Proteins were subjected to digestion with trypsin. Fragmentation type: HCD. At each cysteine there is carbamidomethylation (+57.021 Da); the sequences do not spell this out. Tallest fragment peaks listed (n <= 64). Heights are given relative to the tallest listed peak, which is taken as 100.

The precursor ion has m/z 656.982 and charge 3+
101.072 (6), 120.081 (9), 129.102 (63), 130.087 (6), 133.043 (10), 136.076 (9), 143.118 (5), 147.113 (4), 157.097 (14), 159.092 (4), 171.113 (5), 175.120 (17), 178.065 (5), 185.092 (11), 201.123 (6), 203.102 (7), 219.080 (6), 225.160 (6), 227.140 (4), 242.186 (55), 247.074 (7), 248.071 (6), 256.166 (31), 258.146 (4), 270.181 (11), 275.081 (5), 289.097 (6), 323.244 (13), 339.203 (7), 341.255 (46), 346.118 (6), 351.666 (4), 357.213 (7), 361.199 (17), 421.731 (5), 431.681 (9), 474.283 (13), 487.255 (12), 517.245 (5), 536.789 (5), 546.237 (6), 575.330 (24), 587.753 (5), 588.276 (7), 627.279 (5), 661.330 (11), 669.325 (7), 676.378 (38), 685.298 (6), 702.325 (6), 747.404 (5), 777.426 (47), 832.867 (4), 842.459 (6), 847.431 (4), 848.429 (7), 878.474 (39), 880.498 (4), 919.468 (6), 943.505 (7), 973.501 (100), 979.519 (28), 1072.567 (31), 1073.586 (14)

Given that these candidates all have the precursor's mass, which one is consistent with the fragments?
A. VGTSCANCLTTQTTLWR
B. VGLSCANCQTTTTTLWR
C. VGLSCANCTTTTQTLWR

Final answer: B, VGLSCANCQTTTTTLWR.

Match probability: 99%
Annotated peaks: 175.120 (y1), 361.199 (y2), 474.283 (y3), 575.330 (y4), 676.378 (y5), 777.426 (y6), 878.474 (y7), 979.519 (y8), 157.097 (b2), 270.181 (b3), 357.213 (b4), 517.245 (b5), 588.276 (b6), 702.325 (b7), 339.203 (b4-H2O), 685.298 (b7-NH3), 129.102 (a2), 242.186 (a3), 143.118 (int(GL-CO)), 171.113 (int(GL)), 185.092 (int(TT-H2O)), 201.123 (int(LS)), 203.102 (int(TT)), 248.071 (int(SC)), 258.146 (int(GLS)), 275.081 (int(NC)), 289.097 (int(CQ)), 346.118 (int(CAN)), 101.072 (imm Q), 133.043 (imm C(cam)), 159.092 (imm W)